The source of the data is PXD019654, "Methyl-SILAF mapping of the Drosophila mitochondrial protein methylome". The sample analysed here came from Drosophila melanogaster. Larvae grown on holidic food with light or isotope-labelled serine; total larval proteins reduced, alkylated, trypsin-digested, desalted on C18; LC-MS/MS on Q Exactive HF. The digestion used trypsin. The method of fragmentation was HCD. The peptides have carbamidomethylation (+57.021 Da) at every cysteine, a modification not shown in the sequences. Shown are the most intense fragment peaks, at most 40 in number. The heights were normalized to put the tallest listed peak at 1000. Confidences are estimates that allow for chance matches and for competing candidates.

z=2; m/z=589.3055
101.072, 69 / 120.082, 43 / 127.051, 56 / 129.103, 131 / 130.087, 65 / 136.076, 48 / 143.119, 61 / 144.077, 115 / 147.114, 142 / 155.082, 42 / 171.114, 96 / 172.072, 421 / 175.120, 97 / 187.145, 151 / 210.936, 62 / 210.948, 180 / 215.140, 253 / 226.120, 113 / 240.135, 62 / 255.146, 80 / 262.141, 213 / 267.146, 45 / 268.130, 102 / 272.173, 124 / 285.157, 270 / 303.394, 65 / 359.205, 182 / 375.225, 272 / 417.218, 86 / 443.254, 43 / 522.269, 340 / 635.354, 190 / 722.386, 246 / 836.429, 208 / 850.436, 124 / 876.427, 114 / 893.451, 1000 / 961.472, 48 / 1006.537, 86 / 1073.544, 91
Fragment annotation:
imm(Y)	136.08
internal GL-CO	143.12
a2+	144.08
internal GL	171.11
b2+	172.07
y1+	175.12
y2-NH3+	255.15
b3-H2O+	267.15
b3-NH3+	268.13
y2+	272.17
b3+	285.16
y3+	359.21
y4+	522.27
y5+	635.35
y6+	722.39
y7+	836.43
y8-NH3+	876.43
y8+	893.45
y9+	1006.54
Putative IDs: {"NGLGNSIYSPR": "secure, 99%"}
Calculated mass: 1176.5887 Da | Error: +6.5 ppm | Intensity explained: 62% | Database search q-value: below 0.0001 | Neutral mass: 1176.596 Da | Order not shown by the fragments: N1-G2